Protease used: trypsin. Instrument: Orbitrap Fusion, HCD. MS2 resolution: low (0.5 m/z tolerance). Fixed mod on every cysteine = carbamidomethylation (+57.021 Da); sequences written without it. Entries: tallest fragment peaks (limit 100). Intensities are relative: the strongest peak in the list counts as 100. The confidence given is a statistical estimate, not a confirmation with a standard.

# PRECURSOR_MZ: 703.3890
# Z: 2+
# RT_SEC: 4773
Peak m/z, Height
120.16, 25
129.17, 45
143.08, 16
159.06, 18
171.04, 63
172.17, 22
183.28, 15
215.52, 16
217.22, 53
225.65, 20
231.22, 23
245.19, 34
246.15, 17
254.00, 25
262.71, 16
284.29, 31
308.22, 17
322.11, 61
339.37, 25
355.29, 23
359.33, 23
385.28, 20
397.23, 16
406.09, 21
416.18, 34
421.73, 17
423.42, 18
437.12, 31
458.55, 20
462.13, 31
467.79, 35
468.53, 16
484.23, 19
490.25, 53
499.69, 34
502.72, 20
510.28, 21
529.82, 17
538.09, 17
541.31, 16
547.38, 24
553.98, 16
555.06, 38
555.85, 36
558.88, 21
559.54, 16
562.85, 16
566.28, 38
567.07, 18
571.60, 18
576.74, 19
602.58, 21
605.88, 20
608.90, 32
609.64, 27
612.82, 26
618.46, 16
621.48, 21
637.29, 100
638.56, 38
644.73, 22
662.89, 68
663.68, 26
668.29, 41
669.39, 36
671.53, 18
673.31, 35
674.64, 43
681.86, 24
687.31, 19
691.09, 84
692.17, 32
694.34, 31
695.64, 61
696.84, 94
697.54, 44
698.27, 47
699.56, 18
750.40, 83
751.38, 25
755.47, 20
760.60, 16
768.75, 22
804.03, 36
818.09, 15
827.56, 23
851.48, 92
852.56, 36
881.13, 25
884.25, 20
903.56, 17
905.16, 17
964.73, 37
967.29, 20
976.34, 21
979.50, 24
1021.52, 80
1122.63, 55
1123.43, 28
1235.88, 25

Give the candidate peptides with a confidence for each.
1. VALTGLTIAEDFR (0.99)

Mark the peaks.
120.16 (imm F); 143.08 (a2+); 171.04 (b2+); 284.29 (b3+); 322.11 (y2+); 385.28 (b4+); 437.12 (y3+); 566.28 (y4+); 618.46 (y11++); 637.29 (y5+); 694.34 (prec-H2O++); 750.40 (y6+); 751.38 (y6+ M+1); 851.48 (y7+); 852.56 (y7+ M+1); 1021.52 (y9+); 1122.63 (y10+)

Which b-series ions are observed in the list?
b2, b3 and b4.

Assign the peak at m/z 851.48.
m/z 851.48 is y7+: the last 7 residues (TIAEDFR), charge 1+.